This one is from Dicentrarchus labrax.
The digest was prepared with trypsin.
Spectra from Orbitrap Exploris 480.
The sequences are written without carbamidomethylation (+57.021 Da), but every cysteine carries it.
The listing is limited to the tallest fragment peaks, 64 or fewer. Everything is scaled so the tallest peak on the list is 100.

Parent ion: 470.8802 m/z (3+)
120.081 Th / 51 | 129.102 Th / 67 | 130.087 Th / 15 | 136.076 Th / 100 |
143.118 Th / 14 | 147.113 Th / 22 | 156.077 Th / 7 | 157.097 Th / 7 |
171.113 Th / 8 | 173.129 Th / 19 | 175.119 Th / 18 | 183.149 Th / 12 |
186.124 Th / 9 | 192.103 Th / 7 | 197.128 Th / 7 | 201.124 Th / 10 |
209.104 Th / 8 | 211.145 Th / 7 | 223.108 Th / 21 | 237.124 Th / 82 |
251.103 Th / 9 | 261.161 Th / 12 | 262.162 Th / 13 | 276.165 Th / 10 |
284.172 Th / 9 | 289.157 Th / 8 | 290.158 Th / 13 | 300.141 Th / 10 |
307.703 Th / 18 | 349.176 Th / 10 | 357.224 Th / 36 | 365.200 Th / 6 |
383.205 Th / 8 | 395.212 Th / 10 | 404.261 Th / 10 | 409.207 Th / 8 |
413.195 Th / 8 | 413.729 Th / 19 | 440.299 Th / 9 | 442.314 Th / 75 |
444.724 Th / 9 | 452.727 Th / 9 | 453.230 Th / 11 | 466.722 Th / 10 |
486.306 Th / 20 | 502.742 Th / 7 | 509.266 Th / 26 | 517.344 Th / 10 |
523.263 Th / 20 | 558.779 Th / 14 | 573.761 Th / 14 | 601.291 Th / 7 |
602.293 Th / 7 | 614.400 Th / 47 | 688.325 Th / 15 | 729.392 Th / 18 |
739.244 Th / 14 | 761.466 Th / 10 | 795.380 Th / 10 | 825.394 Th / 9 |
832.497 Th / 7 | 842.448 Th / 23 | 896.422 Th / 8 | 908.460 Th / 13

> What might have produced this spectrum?
1) TYSYAHSWMHK, probability 0.99

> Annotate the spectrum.
136.076 (Y immonium), 237.124 (a2), 129.102 (y1-H2O), 147.113 (y1), 688.325 (y5), 130.087 (y1-NH3), 573.761 (y9(2+)), 284.172 (y2), 413.195 (y6(2+)), 896.422 (y7), 601.291 (y4)

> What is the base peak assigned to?
At m/z 136.076 the ion is Y immonium, which denotes the immonium ion of tyrosine.

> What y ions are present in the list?
y1, y2, y4, y5, y6, y7 and y9.

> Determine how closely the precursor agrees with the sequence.
Compared with the calculated m/z (470.8802), the error amounts to +0.1 ppm.

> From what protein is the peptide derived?
Carboxypeptidase E (cpn1, A0A8C4DKV8), residues 259 to 269.